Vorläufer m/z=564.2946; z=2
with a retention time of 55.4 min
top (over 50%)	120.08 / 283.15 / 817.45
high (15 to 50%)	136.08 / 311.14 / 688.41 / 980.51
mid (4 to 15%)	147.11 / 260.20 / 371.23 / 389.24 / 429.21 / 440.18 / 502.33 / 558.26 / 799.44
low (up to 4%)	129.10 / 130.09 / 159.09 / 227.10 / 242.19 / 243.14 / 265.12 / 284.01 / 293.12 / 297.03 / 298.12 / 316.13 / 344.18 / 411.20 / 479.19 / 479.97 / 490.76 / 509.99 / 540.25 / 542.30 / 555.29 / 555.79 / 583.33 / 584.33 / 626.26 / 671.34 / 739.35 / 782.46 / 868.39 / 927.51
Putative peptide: FYEWLELK
How sure: 0.99
Mass error: +4.2 ppm | Bond coverage: 7 of 7 | Neutral mass: 1126.575 Da | Order not fixed by the main ion series: none
Assignments:
immonium F: 120.08
y1-H2O: 129.10
y1-NH3: 130.09
immonium Y: 136.08
y1: 147.11
immonium W: 159.09
y2-H2O: 242.19
LE internal: 243.14
y2: 260.20
YE-CO internal: 265.12
a2: 283.15
YE internal: 293.12
EW-H2O internal: 298.12
b2: 311.14
EW internal: 316.13
y3-H2O: 371.23
y3: 389.24
EWL-H2O internal: 411.20
EWL internal: 429.21
b3: 440.18
YEW internal: 479.19
y7^2+: 490.76
y4: 502.33
WLEL internal: 542.30
precursor-H2O^2+: 555.29
precursor-H2O^2+ M+1: 555.79
EWLE internal: 558.26
b4: 626.26
y5: 688.41
b5: 739.35
y6-H2O: 799.44
y6: 817.45
b6: 868.39
y7: 980.51

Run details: The sample is from Homo sapiens. Acquired with HCD fragmentation.